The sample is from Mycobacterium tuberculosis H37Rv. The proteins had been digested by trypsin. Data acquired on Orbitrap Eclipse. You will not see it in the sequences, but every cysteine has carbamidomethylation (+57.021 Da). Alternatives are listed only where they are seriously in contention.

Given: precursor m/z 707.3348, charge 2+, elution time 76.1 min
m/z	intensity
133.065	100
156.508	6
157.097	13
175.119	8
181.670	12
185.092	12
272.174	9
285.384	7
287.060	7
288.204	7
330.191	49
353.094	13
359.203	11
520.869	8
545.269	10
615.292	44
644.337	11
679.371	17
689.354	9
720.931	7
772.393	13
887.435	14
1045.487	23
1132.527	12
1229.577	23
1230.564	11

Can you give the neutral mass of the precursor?
Mass (neutral) 1412.655 Da, computed as (m/z − 1.00728) × 2.

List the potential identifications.
PSPSSADQVADSPR [very high, 99%]

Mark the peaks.
175.119 y1, 272.174 y2, 359.203 y3, 545.269 y5, 644.337 y6, 772.393 y7, 1045.487 y10, 1132.527 y11, 1229.577 y12, 615.292 y12++, 185.092 b2, 157.097 a2

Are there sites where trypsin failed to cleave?
No missed cleavages.